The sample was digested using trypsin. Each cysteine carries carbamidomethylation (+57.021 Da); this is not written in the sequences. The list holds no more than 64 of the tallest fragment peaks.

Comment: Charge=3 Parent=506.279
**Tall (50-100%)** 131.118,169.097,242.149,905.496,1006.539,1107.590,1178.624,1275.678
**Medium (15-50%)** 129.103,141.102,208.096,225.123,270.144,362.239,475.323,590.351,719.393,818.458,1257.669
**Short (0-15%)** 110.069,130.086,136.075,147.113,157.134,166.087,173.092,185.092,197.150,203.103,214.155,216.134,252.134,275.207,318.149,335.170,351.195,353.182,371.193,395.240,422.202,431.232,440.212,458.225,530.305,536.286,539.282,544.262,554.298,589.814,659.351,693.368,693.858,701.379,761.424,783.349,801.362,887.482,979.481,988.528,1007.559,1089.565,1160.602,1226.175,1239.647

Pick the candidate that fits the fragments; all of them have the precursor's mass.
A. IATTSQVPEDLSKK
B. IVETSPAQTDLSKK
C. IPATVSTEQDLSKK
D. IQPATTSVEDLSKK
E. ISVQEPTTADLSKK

Answer: D

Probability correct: 99%
Fragment matches: y(1)-H2O at 129.103, y(1)-NH3 at 130.086, internal PA-CO at 141.102, y(1) at 147.113, internal PA at 169.097, internal AT at 173.092, internal TT-H2O at 185.092, internal TT at 203.103, a(2) at 214.155, internal SK at 216.134, b(2)-NH3 at 225.123, b(2) at 242.149, internal PAT-H2O at 252.134, internal PAT at 270.144, y(2) at 275.207, y(6)-H2O++ at 351.195, y(3) at 362.239, internal PATT at 371.193, internal PATTS at 458.225, y(4) at 475.323, y(10)++ at 554.298, y(11)++ at 589.814, y(5) at 590.351, y(13)-H2O++ at 693.368, y(13)-NH3++ at 693.858, y(6)-H2O at 701.379, y(6) at 719.393, y(7) at 818.458, y(8)-H2O at 887.482, y(8) at 905.496, y(9)-H2O at 988.528, y(9) at 1006.539, y(10) at 1107.590, y(11) at 1178.624, y(12)-H2O at 1257.669, y(12) at 1275.678